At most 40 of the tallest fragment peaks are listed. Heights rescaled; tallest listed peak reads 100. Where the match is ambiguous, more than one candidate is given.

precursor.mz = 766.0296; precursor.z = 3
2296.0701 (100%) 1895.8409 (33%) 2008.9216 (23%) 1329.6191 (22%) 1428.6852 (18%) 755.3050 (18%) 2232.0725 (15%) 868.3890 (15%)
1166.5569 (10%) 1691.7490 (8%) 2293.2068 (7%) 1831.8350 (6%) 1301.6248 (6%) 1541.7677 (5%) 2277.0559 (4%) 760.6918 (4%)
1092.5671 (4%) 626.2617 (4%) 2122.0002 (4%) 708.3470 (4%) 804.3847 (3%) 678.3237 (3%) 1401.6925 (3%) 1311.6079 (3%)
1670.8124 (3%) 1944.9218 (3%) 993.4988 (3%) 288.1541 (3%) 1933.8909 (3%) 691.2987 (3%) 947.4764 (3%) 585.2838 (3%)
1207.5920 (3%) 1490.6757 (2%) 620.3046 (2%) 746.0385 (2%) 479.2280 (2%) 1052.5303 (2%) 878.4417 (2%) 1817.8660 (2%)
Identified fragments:
479.2280: y_4
626.2617: y_5 +M[Oxidation]
755.3050: y_6 +E
868.3890: y_7 +L
1691.7490: y_14
1895.8409: y_16 +GF
2008.9216: y_17 +L
2122.0002: y_18 +L
288.1541: b_3 +SSL
1166.5569: b_11
1329.6191: b_12 +Y
1428.6852: b_13 +V
1541.7677: b_14 +L
1670.8124: b_15 +E
804.3847: y_7-CH4SO
1831.8350: y_16-CH4SO
1944.9218: y_17-CH4SO
1311.6079: b_12-H2O
1301.6248: a_12
2296.0701: precursor
Best hit: SSLLGFHTHADYVLEM[Oxidation]NM[Oxidation]AK
Probability correct: 99%
Precursor error: +0.3 ppm | Cleavages seen: 10 of 19 | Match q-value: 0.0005 | Protein match: Thimet oligopeptidase (Thop1, Q8C1A5) | Protein positions: 267-286

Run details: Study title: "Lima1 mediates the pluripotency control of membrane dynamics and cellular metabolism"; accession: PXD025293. The sample was obtained from Mus musculus. Enzyme: trypsin. These spectra were measured on timsTOF Pro. Fragments with a clear isotope pattern were recalculated as singly charged ions.